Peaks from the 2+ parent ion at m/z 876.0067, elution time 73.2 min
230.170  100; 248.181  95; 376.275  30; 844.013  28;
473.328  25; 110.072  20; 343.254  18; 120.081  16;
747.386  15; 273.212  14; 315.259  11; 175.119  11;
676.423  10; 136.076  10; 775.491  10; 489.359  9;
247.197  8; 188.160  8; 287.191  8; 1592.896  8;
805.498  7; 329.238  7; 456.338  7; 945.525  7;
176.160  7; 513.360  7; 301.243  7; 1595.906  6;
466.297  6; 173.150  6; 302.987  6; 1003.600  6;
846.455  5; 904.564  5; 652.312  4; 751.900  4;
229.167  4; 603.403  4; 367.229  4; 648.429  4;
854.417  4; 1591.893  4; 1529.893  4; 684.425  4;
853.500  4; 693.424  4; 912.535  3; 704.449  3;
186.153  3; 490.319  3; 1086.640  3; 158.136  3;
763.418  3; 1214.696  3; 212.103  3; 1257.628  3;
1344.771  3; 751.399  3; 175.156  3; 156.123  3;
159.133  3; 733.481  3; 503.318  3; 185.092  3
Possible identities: {"(tmt)-ILGYVVEM(ox)QPK(tmt)": 0.95}
Modifications: a TMT 6/10/11-plex tag on the N-terminus, oxidation on M8 and a TMT 6/10/11-plex tag on K11
Molecular formula: C75[13C]8H137N15[15N]2O21S
Theoretical neutral mass: 1750.0105 Da
Precursor mass error: -6.6 ppm
Matched intensity: 44%
Cleavages seen: 8 of 10
Protein match: Titin (TTN, A0A5F5PKC5)
Position in protein: 25134-25144
Species: Equus caballus
Residues whose order the peaks leave open: V6-E7, M8-Q9
Interpreted peaks:
  376.275 y1 +K(tmt)
  473.328 y2 +P
  343.254 b1 +(tmt)-I
  456.338 b2 +L
  513.360 b3 +G
  676.423 b4 +Y
  775.491 b5 +V
  1003.600 b7 +VE
  684.425 y4-CH4SO
  912.535 y6-CH4SO
  1344.771 y10-CH4SO
  1086.640 b8-CH4SO
  1214.696 b9-CH4SO
  315.259 a1
  648.429 a4
  844.013 precursor-CH4SO++
  136.076 immonium Y
  230.170 whole tag
Likely also present: (tmt)-GPFTDVVTTNLK(tmt) (2+, m/z 875.50): y2 489.359, y3 603.403, y4 704.449, b5 747.386, y5 805.498, b6 846.455, y6 904.564, b7 945.525

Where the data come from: Derived from Equus caballus. The protease used was trypsin. Tandem mass spectra were obtained on Q Exactive HF.